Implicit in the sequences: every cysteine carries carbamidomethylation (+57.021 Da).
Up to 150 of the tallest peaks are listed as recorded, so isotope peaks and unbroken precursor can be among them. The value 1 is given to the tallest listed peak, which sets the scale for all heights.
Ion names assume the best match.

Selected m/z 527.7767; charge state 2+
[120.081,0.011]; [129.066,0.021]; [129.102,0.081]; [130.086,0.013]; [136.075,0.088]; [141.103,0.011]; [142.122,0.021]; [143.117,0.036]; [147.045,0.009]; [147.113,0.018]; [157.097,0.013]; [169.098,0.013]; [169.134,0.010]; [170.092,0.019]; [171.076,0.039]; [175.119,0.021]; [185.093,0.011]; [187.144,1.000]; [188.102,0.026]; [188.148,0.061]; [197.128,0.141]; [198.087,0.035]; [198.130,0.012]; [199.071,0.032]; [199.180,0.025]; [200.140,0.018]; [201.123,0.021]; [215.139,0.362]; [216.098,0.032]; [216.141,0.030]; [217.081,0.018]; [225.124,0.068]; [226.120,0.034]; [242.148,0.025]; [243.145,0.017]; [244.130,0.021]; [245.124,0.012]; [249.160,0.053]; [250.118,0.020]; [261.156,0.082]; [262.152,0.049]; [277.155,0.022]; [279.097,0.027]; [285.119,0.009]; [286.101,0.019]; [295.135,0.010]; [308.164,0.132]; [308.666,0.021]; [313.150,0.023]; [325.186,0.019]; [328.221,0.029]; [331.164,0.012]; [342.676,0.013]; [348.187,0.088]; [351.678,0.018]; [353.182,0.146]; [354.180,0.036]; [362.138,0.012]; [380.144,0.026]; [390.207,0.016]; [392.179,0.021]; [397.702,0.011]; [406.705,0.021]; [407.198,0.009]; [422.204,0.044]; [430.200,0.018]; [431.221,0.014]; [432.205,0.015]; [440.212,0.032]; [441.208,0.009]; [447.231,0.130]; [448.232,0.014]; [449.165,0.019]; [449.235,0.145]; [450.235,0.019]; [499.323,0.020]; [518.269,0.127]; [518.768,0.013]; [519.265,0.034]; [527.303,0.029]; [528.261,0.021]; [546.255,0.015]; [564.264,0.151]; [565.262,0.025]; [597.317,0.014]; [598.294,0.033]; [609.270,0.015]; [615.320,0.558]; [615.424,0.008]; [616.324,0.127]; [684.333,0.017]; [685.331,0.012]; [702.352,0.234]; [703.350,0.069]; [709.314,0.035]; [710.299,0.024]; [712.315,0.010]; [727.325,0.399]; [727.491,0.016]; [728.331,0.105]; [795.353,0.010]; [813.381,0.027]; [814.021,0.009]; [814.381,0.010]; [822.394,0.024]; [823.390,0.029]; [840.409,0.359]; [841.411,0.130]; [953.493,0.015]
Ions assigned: 147.113 y1, 261.156 y2, 348.187 y3, 449.235 y4, 225.124 y4++, 564.264 y5, 727.325 y6, 840.409 y7, 953.493 y8, 215.139 b2, 328.221 b3, 129.102 y1-H2O, 130.086 y1-NH3, 243.145 y2-H2O, 244.130 y2-NH3, 331.164 y3-NH3, 431.221 y4-H2O, 432.205 y4-NH3, 546.255 y5-H2O, 709.314 y6-H2O, 710.299 y6-NH3, 822.394 y7-H2O, 823.390 y7-NH3, 197.128 b2-H2O, 187.144 a2, 519.265 prec-NH3++, 199.071 internal DT-H2O, 217.081 internal DT, 249.160 internal IY-CO, 277.155 internal IY, 279.097 internal YD, 380.144 internal YDT, 392.179 internal IYD, 136.075 immonium Y, 188.148 a2 M+1, 198.130 b2-H2O M+1, 216.141 b2 M+1, 450.235 y4 M+1, 565.262 y5 M+1, 728.331 y6 M+1, 841.411 y7 M+1
Proposed sequence: TLIYDTSNK (very strong)
Precursor error: +4.4 ppm; Bond coverage: 8 of 8; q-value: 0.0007; Order taken from the database: none

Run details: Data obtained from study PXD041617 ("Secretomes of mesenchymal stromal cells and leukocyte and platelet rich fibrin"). Taxon: Homo sapiens. Cleavage enzyme: trypsin. The spectra come from LTQ Orbitrap Elite, and fragmentation was by HCD.